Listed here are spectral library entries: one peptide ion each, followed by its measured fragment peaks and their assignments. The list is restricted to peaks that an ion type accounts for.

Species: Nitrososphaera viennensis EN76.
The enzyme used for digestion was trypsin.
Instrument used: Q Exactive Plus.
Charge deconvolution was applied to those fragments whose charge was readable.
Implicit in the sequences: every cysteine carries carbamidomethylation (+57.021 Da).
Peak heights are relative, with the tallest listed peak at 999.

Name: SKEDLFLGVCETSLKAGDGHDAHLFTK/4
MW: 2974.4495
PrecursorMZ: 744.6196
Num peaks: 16
216.134 574 b2
248.159 182 y2
345.175 230 b3
358.160 169 int. EDL
508.319 159 y4
573.291 130 b5
645.366 202 y5
716.406 417 y6
720.353 194 b6
849.436 221 y16 2+
890.455 999 b8
913.960 154 y17 2+
968.481 111 y8
1004.495 199 b19 2+
1986.928 355 y18
2143.026 995 y20
Confidence in the match: very high, 99%